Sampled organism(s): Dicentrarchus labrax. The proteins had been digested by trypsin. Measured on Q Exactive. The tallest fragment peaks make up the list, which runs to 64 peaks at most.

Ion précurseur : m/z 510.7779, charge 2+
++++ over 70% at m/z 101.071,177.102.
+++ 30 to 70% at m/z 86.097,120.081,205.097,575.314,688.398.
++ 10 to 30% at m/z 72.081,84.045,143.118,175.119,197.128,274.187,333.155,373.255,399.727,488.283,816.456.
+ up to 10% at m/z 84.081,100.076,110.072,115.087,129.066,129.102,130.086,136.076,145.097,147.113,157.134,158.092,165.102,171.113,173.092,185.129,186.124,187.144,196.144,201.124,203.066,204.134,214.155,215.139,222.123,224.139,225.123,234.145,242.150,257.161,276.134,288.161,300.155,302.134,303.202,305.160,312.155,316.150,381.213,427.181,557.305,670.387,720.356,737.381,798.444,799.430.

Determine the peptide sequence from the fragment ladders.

The precursor appears at m/z 510.7779 with charge 2+; its neutral mass is 1019.541 Da.

y-ion series, C-terminus onward, starting at 19.018 (water plus a proton):
y1 175.119: +156.101 = R
y2 274.187: +99.068 = V
y3 373.255: +99.068 = V
y4 488.283: +115.028 = D
y5 575.314: +87.031 = S
y6 688.398: +113.084 = L/I
y7 816.456: +128.058 = Q
Between the last y ion and the whole peptide (MH+): 204.09 = perhaps F + G (order unknown)

Reading the b ions from the N-terminus, with a proton (1.007) as the start:
b2 205.097: +204.090 = perhaps F + G (order unknown)
b3 333.155: +128.058 = Q

That gives [204.090]QLSDVVR; these steps do not settle the rest. Each L may be isoleucine.

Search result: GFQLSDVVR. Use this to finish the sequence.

204.090 = GF (calculated 204.090)
Total: 1019.540 Da calculated, 1019.541 Da from the precursor.

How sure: 99%
Ion assignments:
Imm-V	72.081
Imm-Q-17	84.045
Imm-L/I	86.097
Imm-Q	101.071
Imm-F	120.081
y(1)-17	158.092
y(1)	175.119
a(2)	177.102
int(LS)	201.124
int(SD)	203.066
b(2)	205.097
int(QL-28)	214.155
int(QL)	242.150
y(2)-17	257.161
y(2)	274.187
int(FQ)	276.134
y(5)^2	288.161
int(SDV)	302.134
a(3)	305.160
int(LSD)	316.150
b(3)	333.155
y(3)	373.255
y(7)-18^2	399.727
y(4)	488.283
y(5)-18	557.305
y(5)	575.314
y(6)-18	670.387
y(6)	688.398
y(7)-18	798.444
y(7)-17	799.430
y(7)	816.456